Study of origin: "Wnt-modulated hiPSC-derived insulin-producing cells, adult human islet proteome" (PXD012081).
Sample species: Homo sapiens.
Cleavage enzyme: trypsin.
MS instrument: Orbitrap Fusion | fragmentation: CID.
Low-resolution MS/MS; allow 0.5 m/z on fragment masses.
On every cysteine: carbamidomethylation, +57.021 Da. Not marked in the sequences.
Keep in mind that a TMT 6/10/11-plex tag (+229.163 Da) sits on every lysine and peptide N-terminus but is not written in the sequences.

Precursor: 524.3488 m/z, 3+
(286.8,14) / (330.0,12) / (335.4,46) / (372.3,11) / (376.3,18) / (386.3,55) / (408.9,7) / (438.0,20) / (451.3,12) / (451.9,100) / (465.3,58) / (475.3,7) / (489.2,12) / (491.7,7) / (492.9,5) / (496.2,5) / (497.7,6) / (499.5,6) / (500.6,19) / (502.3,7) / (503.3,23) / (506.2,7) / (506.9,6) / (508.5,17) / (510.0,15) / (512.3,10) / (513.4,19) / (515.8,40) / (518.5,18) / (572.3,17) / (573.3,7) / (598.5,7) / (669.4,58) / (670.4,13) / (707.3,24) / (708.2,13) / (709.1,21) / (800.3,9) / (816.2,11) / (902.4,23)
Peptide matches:
  KALMPPVK (0.99)
Modified residues: only the fixed ones; Elemental formula: C65[13C]12H134N13[15N]3O15S; Calculated mass: 1570.0249 Da; Error: -0.2 ppm; Matched intensity: 54%; Bond coverage: 6 of 7; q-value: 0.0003; Protein match: Rho GTPase-activating protein 12 (ARHGAP12, Q8IWW6); Residues: 75-82; Measured neutral mass: 1570.025 Da
Annotated peaks: 376.3 y(1); 475.3 y(2); 572.3 y(3); 286.8 y(3)(2+); 669.4 y(4); 335.4 y(4)(2+); 800.3 y(5); 330.0 b(2)(2+); 386.3 b(3)(2+); 902.4 b(4); 451.9 b(4)(2+); 500.6 b(5)(2+); 598.5 b(7)(2+); 518.5 prec-H2O(3+); 573.3 y(3) isotope; 670.4 y(4) isotope